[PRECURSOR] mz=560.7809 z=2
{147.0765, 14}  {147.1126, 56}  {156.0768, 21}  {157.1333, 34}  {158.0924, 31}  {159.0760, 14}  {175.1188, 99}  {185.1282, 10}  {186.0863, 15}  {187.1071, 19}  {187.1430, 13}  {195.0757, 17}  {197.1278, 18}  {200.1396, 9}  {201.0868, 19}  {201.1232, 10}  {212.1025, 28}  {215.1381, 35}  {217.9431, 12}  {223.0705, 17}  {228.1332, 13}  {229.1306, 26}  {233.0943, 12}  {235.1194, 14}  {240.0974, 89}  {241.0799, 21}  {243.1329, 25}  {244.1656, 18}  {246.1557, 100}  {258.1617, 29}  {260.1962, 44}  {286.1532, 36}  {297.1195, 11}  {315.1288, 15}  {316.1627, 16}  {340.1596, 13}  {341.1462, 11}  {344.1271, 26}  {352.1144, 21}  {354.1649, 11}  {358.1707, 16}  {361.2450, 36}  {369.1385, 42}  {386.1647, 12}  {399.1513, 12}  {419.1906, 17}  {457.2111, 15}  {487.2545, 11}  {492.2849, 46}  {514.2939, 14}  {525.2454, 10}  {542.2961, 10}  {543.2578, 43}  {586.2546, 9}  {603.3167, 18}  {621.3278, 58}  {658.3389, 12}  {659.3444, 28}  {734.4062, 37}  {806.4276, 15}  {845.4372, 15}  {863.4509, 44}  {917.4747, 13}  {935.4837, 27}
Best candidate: EQELEMTIK (high, 99%)
Error: -0.8 ppm | Intensity explained: 32% | Species: Homo sapiens | Residues whose order the peaks leave open: E1-Q2
Peak identities:
147.1126	y1
260.1962	y2
361.2450	y3
492.2849	y4
621.3278	y5
734.4062	y6
863.4509	y7
603.3167	y5-H2O
845.4372	y7-H2O
487.2545	y8-H2O++
240.0974	b2-H2O
241.0799	b2-NH3
369.1385	b3-H2O

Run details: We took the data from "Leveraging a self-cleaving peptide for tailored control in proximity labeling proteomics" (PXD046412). Species sampled: Homo sapiens. Conditions of this sample: material: cells; extract: streptavidin pull-down of biotinylated proteins. The peptides result from digestion with trypsin. Instrument used: Q Exactive HF. Multiply charged fragments may be listed at their singly charged m/z, since the data were charge-deconvoluted.